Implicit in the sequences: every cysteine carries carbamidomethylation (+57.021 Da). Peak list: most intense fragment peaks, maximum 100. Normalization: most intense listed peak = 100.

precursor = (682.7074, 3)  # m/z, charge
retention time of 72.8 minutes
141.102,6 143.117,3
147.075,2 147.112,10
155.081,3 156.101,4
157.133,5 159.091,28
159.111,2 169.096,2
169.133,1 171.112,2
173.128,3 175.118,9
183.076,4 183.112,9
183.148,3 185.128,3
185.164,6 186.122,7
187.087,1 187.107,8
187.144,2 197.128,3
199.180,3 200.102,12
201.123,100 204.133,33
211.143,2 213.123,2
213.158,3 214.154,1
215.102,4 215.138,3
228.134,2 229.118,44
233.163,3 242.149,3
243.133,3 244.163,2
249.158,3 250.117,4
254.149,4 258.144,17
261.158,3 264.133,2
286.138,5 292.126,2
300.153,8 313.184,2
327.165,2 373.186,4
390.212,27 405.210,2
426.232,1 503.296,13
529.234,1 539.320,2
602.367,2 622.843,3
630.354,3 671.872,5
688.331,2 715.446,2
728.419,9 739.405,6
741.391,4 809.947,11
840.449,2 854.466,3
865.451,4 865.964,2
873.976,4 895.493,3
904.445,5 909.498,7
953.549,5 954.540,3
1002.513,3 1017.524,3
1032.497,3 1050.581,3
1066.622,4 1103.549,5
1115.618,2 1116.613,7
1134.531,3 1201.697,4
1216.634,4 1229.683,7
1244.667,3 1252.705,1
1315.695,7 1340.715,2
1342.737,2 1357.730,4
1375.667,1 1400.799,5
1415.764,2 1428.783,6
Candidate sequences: {"DLAQYLVERQDLVLWGK": "99%"}
Modified residues: none
Mass error: +2.8 ppm
Share of listed intensity explained: 60%
Bonds covered: 12 of 16
Protein match: Clathrin heavy chain (CHC, B7G4Y3)
Protein's organism: Phaeodactylum tricornutum
Precursor neutral mass: 2045.100 Da
Residues whose order the peaks leave open: D1-L2, V7-Q10
Assigned peaks:
mz,ion
201.123,a2
229.118,b2
204.133,y2
159.091,W immonium
390.212,y3
503.296,y4
200.102,int(AQ)
809.947,y13 2+
147.112,y1
728.419,y12 2+
187.107,y2-NH3
300.153,b3
186.122,y2-H2O
909.498,y15 2+
185.164,int(LV-CO)
671.872,y11 2+
157.133,int(LA-CO)
873.976,y14 2+
1216.634,b10
373.186,y3-NH3
185.128,int(LA)
213.158,int(LV)
1342.737,y11
292.126,int(QY)
715.446,y6
264.133,int(QY-CO)
602.367,y5
313.184,int(LAQ)
405.210,int(QYL)
529.234,int(ERQD)

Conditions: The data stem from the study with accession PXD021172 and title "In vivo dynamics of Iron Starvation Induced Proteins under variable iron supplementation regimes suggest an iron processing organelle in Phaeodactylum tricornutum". Organism of origin: Phaeodactylum tricornutum. Sample details: material: cells. Enzyme used for proteolysis: trypsin. The data come from Q Exactive Plus.